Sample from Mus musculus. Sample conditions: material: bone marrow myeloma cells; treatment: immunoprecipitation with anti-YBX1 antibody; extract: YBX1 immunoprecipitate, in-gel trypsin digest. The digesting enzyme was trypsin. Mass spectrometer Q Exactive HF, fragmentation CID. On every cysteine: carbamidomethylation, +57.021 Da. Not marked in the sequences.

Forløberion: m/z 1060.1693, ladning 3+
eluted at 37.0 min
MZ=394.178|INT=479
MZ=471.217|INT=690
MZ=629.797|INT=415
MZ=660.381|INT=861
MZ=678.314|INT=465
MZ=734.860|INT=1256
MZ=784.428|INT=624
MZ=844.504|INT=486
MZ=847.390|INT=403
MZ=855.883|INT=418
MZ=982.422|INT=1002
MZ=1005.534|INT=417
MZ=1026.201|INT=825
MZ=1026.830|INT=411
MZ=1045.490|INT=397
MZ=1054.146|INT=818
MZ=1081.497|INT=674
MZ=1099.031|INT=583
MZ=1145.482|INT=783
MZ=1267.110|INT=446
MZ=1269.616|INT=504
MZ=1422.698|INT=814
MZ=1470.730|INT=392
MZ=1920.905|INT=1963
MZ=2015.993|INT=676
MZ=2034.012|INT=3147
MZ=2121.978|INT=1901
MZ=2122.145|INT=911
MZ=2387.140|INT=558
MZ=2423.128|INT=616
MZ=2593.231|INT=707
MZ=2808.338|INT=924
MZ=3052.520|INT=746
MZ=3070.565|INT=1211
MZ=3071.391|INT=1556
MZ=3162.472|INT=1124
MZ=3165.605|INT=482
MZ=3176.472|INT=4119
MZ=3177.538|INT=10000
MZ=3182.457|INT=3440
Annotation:
| m/z | ion |
|---|---|
| 394.178 | y3 +CSK |
| 982.422 | y9 |
| 1145.482 | y10 +Y |
| 629.797 | y11(2+) +L |
| 734.860 | y13(2+) +PL |
| 2423.128 | y21 |
| 2593.231 | y23 +GI |
| 471.217 | b5 |
| 855.883 | b16(2+) |
| 1920.905 | b18 +PL |
| 2034.012 | b19 +L |
| 1099.031 | b20(2+) +Y |
| 847.390 | b16-NH3(2+) |
| 2015.993 | b19-H2O |
| 1054.146 | p-H2O(3+) |
Best candidate: DNAAVDGISLHLQDTCPLLYSTDDAVCSK
Match probability: 0.90
Alternative assignments: -
Modified residues: only the fixed ones
Molecular formula: C133H212N36O50S2
Mass error: +8.4 ppm
Intensity explained: 29%
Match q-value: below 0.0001
Protein: Nuclear pore complex protein Nup155 (Nup155, Q99P88)
Observed mass: 3177.486 Da
Order not fixed by the main ion series: D1-V5, G7-I8, S9-C16, P17-L18, S21-V26, C27-K29